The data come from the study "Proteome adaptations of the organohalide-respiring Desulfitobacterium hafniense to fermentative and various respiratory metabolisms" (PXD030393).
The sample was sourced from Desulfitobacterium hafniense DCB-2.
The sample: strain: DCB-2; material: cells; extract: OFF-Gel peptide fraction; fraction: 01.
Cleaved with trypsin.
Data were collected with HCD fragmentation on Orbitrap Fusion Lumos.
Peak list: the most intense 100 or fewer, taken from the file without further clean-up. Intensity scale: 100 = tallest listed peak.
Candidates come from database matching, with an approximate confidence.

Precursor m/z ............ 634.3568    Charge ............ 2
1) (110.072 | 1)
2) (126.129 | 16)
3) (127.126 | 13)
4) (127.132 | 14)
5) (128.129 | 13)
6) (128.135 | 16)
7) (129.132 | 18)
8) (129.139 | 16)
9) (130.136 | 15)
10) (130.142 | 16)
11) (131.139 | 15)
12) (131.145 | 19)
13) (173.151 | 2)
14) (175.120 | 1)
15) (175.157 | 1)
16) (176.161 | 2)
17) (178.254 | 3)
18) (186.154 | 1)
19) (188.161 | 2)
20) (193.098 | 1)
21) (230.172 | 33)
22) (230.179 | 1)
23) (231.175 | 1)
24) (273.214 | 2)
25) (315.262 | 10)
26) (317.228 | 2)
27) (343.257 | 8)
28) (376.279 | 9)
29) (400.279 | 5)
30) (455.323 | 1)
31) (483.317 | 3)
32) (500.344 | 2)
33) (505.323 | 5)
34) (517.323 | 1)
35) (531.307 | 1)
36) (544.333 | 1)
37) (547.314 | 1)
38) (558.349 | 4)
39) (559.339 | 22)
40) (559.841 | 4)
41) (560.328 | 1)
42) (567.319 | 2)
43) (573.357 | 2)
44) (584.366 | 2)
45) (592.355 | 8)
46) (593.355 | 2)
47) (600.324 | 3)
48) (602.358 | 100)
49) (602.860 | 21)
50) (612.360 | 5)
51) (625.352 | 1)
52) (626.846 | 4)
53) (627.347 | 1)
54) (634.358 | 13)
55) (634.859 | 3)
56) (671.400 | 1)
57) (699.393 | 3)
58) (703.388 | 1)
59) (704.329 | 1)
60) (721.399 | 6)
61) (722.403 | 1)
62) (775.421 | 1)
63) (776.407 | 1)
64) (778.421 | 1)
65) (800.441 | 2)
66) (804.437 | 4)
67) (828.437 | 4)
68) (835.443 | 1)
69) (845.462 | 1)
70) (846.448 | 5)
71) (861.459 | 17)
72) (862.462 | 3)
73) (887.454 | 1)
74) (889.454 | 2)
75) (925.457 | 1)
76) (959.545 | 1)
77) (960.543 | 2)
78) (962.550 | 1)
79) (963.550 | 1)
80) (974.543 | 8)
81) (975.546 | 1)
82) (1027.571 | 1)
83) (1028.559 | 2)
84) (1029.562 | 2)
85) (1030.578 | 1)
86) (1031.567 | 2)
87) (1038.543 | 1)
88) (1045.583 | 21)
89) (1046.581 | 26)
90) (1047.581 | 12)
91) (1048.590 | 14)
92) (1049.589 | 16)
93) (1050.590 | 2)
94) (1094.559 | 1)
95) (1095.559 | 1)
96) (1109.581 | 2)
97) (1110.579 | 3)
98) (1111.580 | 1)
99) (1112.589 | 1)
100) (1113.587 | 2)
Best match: [TMT6plex]-LGM[Oxidation]ESEK[TMT6plex]
Reliability: strong, 90%
Mass error: +7.5 ppm; Backbone bonds with an ion: 6 of 6; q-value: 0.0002; Protein match: Glycine--tRNA ligase beta subunit (glyS, B8FUJ0); Location: 376-382; Protein's organism: Desulfitobacterium hafniense
Matched peaks:
602.358  p-64^2
230.172  whole tag
602.860  p-64^2 M+1
131.145  reporter ion
129.132  reporter ion
861.459  y6-64
129.139  reporter ion
126.129  reporter ion
128.135  reporter ion
130.142  reporter ion
130.136  reporter ion
131.139  reporter ion
127.132  reporter ion
634.358  p^2
128.129  reporter ion
127.126  reporter ion
315.262  a1
376.279  y1
592.355  y3
343.257  b1
721.399  y4
612.360  b4-64
505.323  y2
400.279  b2
828.437  b6-64
804.437  y5-64
483.317  b3-64
634.859  p^2 M+1
862.462  y6-64 M+1
699.393  b5-64
593.355  y3 M+1
625.352  p-18^2
925.457  y6
703.388  y4-18
231.175  whole tag M+1
722.403  y4 M+1
547.314  b3